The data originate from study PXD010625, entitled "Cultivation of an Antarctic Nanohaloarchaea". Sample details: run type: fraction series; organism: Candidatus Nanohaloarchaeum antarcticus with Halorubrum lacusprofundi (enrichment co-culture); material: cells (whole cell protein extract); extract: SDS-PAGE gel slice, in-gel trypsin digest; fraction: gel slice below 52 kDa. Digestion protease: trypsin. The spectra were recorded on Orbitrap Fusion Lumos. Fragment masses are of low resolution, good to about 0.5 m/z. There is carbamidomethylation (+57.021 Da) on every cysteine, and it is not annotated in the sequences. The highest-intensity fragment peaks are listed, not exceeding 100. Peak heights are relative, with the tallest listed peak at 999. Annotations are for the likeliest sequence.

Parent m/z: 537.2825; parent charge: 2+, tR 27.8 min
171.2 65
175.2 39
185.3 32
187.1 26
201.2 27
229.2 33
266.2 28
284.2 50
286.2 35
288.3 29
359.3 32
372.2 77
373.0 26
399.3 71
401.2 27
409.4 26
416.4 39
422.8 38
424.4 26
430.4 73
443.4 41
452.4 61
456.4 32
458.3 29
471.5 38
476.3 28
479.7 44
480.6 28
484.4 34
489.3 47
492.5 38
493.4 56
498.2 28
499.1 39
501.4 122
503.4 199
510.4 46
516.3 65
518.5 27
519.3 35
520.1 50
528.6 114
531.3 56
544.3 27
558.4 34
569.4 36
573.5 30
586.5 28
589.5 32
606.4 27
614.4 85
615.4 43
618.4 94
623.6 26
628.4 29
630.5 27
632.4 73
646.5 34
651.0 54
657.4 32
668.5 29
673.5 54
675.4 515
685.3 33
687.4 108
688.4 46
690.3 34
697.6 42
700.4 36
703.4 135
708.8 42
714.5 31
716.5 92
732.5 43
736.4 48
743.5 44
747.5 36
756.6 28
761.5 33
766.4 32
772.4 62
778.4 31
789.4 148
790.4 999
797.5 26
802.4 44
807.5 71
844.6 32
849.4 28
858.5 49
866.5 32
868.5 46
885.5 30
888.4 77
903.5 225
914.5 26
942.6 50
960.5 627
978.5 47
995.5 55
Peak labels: 171.2 -> b2; 175.2 -> y1; 266.2 -> b3-H2O; 284.2 -> b3; 288.3 -> y2; 416.4 -> y3; 503.4 -> y4; 528.6 -> precursor-H2O(2+); 618.4 -> y5; 657.4 -> y6-H2O; 675.4 -> y6; 772.4 -> y7-H2O; 790.4 -> y7; 885.5 -> y8-H2O; 903.5 -> y8; 960.5 -> y9
ID: LGLDGDSQIR
Reliability: 99%
Monoisotopic mass: 1072.5513 Da; Explained intensity: 45%; Bond coverage: 9 of 9; Order not fixed by the main ion series: none